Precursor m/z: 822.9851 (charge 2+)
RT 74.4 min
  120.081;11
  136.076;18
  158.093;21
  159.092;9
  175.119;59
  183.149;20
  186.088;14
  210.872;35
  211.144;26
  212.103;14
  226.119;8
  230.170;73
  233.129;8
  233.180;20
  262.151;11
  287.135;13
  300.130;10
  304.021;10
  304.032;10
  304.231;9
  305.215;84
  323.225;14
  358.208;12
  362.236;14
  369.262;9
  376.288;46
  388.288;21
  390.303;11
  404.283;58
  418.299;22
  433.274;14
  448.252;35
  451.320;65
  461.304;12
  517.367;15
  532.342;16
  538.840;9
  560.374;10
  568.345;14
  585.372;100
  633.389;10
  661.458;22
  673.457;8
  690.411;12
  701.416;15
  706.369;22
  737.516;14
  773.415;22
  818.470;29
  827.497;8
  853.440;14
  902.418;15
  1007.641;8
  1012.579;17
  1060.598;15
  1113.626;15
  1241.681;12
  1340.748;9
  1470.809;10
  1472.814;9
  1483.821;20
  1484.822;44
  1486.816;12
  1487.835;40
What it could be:
  [+304.2071]-VQTGQLEPLLSR (99%)
Modifications: a TMTpro tag on the N-terminus
Formula: C66[13C]7H126N18[15N]2O22
Protein: Proline dehydrogenase (Prodh, F1MAR6)
Residues: 362-373
Taxon: Rattus norvegicus
Neutral mass: 1643.956 Da
Peptide ends: one end was not made by the enzyme
Interpreted peaks:
175.12 → y1+ +R
262.15 → y2+ +S
585.37 → y5+ +PLL
827.50 → y7+ +LE
1012.58 → y9+ +GQ
1113.63 → y10+ +T
1241.68 → y11+ +Q
404.28 → b1+ +[+304.2071]-V
532.34 → b2+ +Q
633.39 → b3+ +T
690.41 → b4+ +G
818.47 → b5+ +Q
1060.60 → b7+ +LE
158.09 → y1-NH3+
358.21 → y3-NH3+
568.35 → y5-NH3+
376.29 → a1+
287.14 → internal QTG
305.22 → cleaved tag

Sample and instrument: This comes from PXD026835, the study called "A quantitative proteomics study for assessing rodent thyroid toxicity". The specimen is from Rattus norvegicus. Sample details: strain: Wistar (RjHan:WI), male; material: liver; fraction: 1. Protein digestion was performed with trypsin. Tandem mass spectra were obtained on Q Exactive HF by means of HCD fragmentation.